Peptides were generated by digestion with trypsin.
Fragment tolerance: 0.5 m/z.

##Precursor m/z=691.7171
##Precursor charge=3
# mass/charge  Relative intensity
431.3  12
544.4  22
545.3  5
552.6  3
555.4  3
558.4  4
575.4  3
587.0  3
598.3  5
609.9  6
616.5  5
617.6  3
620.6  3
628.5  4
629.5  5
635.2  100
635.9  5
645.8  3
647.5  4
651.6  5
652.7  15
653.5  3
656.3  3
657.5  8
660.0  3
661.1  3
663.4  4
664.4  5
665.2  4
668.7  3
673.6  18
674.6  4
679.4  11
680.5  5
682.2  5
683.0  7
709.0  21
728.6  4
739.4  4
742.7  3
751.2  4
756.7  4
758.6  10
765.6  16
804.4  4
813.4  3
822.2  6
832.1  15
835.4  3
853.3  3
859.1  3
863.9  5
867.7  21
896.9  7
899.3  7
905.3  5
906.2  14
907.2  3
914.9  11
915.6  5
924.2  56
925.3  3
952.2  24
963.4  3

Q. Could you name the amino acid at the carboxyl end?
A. R (arginine).

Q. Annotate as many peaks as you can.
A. 431.3 (y4), 544.4 (y5), 545.3 (y5 isotope), 558.4 (b5), 657.5 (y6 or b6), 673.6 (b12++), 709.0 (y13++ or b13++), 728.6 (y7), 758.6 (y14++), 765.6 (b14++), 832.1 (y15++), 867.7 (y16++), 914.9 (b17++), 924.2 (y17++)

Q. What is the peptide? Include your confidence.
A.
1. LIIAFVDNDKTDAILNAAR	99%

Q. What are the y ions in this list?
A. y4, y5, y7, y14, y15, y16 and y17.

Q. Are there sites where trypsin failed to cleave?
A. 1, namely after K10.